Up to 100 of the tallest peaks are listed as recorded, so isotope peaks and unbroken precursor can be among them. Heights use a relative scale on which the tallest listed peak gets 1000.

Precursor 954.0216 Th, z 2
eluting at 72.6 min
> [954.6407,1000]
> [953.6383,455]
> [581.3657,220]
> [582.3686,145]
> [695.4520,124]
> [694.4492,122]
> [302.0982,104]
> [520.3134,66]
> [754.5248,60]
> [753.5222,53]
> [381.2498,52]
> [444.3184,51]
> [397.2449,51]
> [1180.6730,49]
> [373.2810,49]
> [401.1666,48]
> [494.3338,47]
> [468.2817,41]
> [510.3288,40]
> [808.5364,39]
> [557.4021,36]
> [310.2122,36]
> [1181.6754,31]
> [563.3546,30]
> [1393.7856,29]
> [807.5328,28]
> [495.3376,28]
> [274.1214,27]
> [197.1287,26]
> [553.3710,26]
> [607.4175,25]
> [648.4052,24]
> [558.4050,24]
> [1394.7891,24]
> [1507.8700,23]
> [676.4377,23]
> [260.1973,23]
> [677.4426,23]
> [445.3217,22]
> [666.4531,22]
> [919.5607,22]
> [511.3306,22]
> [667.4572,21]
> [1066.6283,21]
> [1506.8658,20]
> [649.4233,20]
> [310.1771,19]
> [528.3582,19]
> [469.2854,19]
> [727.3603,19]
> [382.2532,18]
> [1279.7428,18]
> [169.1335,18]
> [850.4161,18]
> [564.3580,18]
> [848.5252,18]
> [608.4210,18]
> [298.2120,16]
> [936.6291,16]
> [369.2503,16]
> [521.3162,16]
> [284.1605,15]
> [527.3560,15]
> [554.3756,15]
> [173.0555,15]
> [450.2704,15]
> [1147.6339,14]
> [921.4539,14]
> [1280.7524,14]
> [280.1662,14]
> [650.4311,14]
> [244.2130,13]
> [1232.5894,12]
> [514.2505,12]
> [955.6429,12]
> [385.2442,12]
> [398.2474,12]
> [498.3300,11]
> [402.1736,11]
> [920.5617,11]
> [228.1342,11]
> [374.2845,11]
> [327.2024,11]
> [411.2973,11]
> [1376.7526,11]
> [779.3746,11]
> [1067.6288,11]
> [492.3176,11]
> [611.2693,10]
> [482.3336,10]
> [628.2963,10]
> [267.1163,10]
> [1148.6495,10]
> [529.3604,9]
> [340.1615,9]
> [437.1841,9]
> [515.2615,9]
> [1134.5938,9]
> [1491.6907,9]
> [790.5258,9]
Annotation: 310.1771: y2+ +YK | 520.3134: y4+ +PL | 648.4052: y5+ +K | 848.5252: y7+ +SI | 919.5607: y8+ +A | 1066.6283: y9+ +F | 1180.6730: y10+ +N | 1279.7428: y11+ +V | 1393.7856: y12+ +N | 1506.8658: y13+ +L | 173.0555: b2+ +DG | 302.0982: b3+ +E | 401.1666: b4+ +V | 514.2505: b5+ +L | 628.2963: b6+ +N | 727.3603: b7+ +V | 1376.7526: y12-NH3+ | 611.2693: b6-NH3+ | 327.2024: int VLN | 402.1736: b4+ isotope | 521.3162: y4+ isotope | 920.5617: y8+ isotope | 1067.6288: y9+ isotope | 1181.6754: y10+ isotope | 1280.7524: y11+ isotope | 1394.7891: y12+ isotope | 1507.8700: y13+ isotope
Peptide call: DGEVLNVNFASIKPLYK
Probability correct: 0.99
Alternatives: none
Theoretical neutral mass: 1906.0200 Da | Mass error: +4.5 ppm | Matched intensity: 16% | Bonds covered: 12 of 16 | From protein: Nuclease domain containing protein (EHI_101240, C4M8B5) | Residues: 357-373 | Taxon: Entamoeba histolytica | Measured neutral mass: 1906.029 Da

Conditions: Organism(s): Entamoeba histolytica HM-1:IMSS. Proteins were proteolysed with trypsin. Note that the instrument was Orbitrap Fusion Lumos.